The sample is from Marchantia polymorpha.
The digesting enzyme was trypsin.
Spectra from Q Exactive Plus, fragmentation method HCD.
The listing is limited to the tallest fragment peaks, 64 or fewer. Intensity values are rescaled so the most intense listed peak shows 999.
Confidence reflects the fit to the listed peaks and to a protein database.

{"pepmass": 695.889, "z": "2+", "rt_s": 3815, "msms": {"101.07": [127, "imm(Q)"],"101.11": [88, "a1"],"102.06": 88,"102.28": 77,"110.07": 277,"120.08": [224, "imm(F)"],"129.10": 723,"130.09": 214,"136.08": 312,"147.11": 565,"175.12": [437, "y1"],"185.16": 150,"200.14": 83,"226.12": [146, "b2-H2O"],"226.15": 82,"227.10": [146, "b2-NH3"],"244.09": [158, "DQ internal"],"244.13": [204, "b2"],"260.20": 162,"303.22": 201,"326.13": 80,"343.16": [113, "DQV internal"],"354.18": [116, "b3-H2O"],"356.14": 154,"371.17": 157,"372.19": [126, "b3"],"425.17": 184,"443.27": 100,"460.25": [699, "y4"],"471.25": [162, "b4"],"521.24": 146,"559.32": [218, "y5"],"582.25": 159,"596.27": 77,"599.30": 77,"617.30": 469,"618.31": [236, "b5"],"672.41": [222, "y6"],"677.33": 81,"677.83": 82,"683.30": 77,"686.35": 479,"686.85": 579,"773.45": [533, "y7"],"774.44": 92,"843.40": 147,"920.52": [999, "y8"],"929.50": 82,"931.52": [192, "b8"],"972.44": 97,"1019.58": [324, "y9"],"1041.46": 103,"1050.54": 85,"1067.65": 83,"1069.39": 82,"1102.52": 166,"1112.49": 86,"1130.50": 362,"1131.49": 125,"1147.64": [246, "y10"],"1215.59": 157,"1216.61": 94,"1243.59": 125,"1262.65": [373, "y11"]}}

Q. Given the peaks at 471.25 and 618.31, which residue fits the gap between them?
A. Taking the difference yields 147.06, in agreement with phenylalanine (F), residue mass 147.07.

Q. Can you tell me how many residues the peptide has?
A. 12 residues long.

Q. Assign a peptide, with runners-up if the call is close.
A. KDQVFTLVPSTR, very strong